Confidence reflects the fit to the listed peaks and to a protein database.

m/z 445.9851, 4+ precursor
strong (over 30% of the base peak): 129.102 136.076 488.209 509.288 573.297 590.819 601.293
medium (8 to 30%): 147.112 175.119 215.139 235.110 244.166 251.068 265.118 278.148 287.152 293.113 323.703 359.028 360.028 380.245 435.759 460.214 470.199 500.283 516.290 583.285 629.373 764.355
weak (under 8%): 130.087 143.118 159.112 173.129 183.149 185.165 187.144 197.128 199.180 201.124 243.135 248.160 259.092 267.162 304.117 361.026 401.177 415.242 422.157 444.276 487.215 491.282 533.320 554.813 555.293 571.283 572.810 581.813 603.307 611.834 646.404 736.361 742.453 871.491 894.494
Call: ERDSIYEELLTTRR
Estimated probability: 0.99
Also possible: none found
Modifications: none; Formula: C75H125N23O27; Error: -0.1 ppm; Cleavages seen: 8 of 13; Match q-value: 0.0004; Protein: Rootletin-like coiled-coil domain-containing protein (pdam_00009995, A0A3M6V0K0); Residues: 862-875; Observed mass: 1779.911 Da; Residues the ladder does not order: E1-D3, T11-R13
Fragment annotation: 136.076: Imm-Y | 590.819: y_9++ | 509.288: y_8++ | 488.209: b_4 | 601.293: b_5 | 573.297: a_5 | 500.283: y_8-H2O++ | 380.245: y_6++ | 175.119: y_1 | 516.290: y_4-NH3 | 460.214: a_4 | 470.199: b_4-H2O | 629.373: y_5-NH3 | 265.118: internal YE-CO | 323.703: y_5++ | 435.759: y_7-H2O++ | 293.113: internal YE | 764.355: b_6 | 215.139: internal LT | 583.285: b_5-H2O | 401.177: b_3 | 259.092: internal EE | 267.162: y_4++ | 187.144: internal LT-CO | 201.124: internal SI | 243.135: internal EL | 422.157: internal YEE | 533.320: y_4 | 742.453: y_6-NH3 | 736.361: a_6 | 646.404: y_5 | 581.813: y_9-H2O++ | 871.491: y_7-NH3 | 173.129: internal SI-CO | 415.242: y_3-NH3 | 197.128: internal LT-H2O

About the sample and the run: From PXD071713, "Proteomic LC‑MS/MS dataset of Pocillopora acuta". The analysed material came from Pocillopora acuta. Sample conditions: material: whole larvae (pool of 10); time: planula larva. Proteolysis: trypsin. Fragmentation by HCD; spectra measured on Q Exactive HF.